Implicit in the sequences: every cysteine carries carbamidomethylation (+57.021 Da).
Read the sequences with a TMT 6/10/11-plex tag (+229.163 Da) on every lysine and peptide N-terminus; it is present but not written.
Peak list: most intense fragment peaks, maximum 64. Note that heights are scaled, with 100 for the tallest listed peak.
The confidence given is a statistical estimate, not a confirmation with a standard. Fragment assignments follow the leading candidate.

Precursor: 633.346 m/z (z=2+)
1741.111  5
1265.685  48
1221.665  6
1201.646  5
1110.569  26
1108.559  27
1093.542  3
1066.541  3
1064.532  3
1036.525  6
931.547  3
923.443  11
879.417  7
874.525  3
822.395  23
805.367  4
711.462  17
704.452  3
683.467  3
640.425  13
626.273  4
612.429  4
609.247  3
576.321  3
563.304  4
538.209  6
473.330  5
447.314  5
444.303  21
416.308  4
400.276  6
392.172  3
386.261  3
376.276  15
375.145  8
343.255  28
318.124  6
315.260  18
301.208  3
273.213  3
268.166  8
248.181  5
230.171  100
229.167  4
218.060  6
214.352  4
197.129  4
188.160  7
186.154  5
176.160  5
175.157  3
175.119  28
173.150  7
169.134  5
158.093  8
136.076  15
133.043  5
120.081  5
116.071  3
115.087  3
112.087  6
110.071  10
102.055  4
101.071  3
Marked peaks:
175.12	y1
392.17	y3
626.27	y5
822.40	y7
923.44	y8
343.26	b1
444.30	b2
640.43	b4
711.46	b5
874.53	b6
931.55	b7
158.09	y1-NH3
318.12	y2-NH3
375.15	y3-NH3
538.21	y4-NH3
609.25	y5-NH3
805.37	y7-NH3
315.26	a1
416.31	a2
612.43	a4
683.47	a5
1265.69	precursor
268.17	internal PVA
112.09	imm R-NH3
133.04	imm C(cam)
136.08	imm Y
230.17	cleaved tag
Peptide call: LTPVAYGCR (99%)
Modified residues: only the fixed ones
Share of listed intensity explained: 64%
Cleavages seen: 7 of 8
Protein match: 6-phosphofructo-2-kinase/fructose-2,6-bisphosphatase 3 (PFKFB3, Q16875)
Protein positions: 420-428
Neutral mass: 1264.677 Da
Residues the ladder does not order: P3-V4

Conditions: The analysed material came from Homo sapiens. Enzyme: trypsin. Instrument | Q Exactive HF-X. Processing: isotope clusters collapsed and converted to charge 1; other peaks left as measured.